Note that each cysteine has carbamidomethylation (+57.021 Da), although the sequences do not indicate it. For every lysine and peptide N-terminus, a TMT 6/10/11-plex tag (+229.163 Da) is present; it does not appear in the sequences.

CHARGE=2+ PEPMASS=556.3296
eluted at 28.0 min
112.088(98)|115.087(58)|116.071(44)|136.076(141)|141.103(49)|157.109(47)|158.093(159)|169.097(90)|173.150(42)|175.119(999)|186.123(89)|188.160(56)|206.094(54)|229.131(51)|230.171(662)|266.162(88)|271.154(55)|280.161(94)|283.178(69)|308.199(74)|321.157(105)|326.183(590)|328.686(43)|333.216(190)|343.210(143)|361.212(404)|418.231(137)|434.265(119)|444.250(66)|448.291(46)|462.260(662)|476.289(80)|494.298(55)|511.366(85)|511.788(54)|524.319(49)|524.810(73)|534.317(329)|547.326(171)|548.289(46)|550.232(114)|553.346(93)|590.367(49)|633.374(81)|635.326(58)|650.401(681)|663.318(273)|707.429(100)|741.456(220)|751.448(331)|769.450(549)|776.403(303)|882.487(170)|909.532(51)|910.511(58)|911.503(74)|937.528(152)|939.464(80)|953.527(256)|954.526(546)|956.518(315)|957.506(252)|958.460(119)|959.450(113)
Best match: MTPPLPAR
Probability: 0.99
Molecular formula: C47[13C]4H87N12[15N]O12S | Calculated monoisotopic mass: 1110.6422 Da | Mass error: +2.2 ppm | Share of listed intensity explained: 57% | Bonds covered: 5 of 7 | Protein match: Glial fibrillary acidic protein (Gfap, P03995) | Taxon: Mus musculus | Order not fixed by the main ion series: P4-L5, P6-A7
Peak labels: 175.119 y1 | 650.401 y6 | 462.260 b2 | 230.171 tag ion | 326.183 y3-NH3 | 769.450 b5 | 361.212 b1 | 751.448 y7 | 741.456 a5 | 333.216 a1 | 547.326 precursor-H2O^2 | 158.093 y1-NH3 | 343.210 y3 | 434.265 a2 | 112.088 imm. R-NH3 | 553.346 y5 | 169.097 PA internal | 633.374 y6-NH3 | 476.289 PPLPA internal | 308.199 PPL internal | 444.250 b2-H2O | 229.131 y2-NH3 | 141.103 PA-CO internal | 157.109 y1-H2O

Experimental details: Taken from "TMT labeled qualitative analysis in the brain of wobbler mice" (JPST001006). Sample origin: Mus musculus. Recorded for this sample: material: brain; tmt mix: wobbler and wild type; fraction: 12. Enzyme used for proteolysis: trypsin. Which instrument? Q Exactive.